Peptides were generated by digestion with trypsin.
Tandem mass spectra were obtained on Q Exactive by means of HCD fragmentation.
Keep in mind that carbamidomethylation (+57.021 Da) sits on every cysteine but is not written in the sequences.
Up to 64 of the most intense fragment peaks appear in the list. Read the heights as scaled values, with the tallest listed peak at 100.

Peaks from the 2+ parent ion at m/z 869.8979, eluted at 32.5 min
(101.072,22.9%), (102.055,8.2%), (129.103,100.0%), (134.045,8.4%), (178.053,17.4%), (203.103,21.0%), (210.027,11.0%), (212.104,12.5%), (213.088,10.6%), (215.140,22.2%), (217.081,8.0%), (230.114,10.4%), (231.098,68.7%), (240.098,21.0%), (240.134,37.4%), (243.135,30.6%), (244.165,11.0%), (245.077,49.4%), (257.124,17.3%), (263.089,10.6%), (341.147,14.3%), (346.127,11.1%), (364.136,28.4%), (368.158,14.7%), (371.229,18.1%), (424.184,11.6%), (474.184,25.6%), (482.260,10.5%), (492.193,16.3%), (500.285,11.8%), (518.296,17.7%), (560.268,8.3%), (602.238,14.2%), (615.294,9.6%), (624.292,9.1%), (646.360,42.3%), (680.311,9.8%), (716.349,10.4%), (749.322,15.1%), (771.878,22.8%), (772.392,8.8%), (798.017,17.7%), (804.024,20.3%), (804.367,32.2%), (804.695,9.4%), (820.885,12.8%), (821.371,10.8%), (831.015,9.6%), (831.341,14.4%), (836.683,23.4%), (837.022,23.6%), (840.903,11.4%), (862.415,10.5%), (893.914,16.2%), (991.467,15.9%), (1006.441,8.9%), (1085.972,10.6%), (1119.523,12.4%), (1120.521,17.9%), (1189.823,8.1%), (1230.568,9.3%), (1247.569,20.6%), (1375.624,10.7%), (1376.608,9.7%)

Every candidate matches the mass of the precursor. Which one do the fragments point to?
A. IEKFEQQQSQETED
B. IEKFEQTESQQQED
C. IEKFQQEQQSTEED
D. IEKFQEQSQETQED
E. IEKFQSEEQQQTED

Choice E, IEKFQSEEQQQTED.

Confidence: near certain, 99%
Fragment annotation: {"immonium Q": 101.072, "immonium E": 102.055, "y(1)": 134.045, "a(2)": 215.140, "b(2)": 243.135, "y(2)-H2O": 245.077, "y(2)": 263.089, "y(3)-H2O": 346.127, "y(3)": 364.136, "b(3)": 371.229, "y(4)-H2O": 474.184, "y(4)": 492.193, "b(4)-H2O": 500.285, "b(4)": 518.296, "b(9)²⁺": 560.268, "y(5)-H2O": 602.238, "b(10)-H2O²⁺": 615.294, "b(10)²⁺": 624.292, "b(5)": 646.360, "b(6)-NH3": 716.349, "b(7)": 862.415, "b(8)": 991.467, "b(9)": 1119.523, "b(10)-NH3": 1230.568, "b(10)": 1247.569, "b(11)": 1375.624}